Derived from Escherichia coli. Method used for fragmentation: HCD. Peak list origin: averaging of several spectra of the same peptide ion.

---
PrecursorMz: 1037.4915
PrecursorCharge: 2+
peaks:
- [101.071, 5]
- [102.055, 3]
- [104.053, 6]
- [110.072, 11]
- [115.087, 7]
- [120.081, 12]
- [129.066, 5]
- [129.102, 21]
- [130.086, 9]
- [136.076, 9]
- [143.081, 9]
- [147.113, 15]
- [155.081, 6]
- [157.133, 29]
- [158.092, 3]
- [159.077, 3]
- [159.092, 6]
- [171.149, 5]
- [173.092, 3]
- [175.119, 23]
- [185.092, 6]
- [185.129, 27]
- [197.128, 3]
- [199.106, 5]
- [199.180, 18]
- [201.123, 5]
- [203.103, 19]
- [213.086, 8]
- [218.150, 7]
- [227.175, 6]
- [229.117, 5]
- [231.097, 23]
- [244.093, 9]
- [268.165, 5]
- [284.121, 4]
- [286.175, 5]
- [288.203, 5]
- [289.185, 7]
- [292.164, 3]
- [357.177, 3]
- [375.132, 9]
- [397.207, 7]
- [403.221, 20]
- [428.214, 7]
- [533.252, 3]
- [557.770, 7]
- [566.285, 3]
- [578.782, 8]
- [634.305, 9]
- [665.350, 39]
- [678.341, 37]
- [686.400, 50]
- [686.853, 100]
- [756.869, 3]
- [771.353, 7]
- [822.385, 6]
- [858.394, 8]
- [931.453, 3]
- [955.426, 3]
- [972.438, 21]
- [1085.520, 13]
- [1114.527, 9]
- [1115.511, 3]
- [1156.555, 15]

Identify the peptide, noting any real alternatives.
1. LATEM[Oxidation]GADLAINSHTEDAAK	0.99

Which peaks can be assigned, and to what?
102.06: imm(E) | 104.05: imm(M) | 110.07: imm(H) | 129.10: y(1)-H2O | 130.09: y(1)-NH3 | 147.11: y(1) | 157.13: a(2) | 185.13: b(2) | 201.12: y(2)-NH3 | 218.15: y(2) | 244.09: int. GAD | 268.17: b(3)-H2O | 286.18: b(3) | 289.19: y(3) | 357.18: int. GADL | 397.21: b(4)-H2O | 533.25: y(5) | 578.78: y(11)++ | 634.31: y(6) | 756.87: y(15)++ | 771.35: y(7) | 858.39: y(8) | 972.44: y(9) | 1085.52: y(10) | 1156.56: y(11)

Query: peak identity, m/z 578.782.
The ion y(11)++ gives the peak at m/z 578.782; it corresponds to the last 11 residues (AINSHTEDAAK), charge 2+.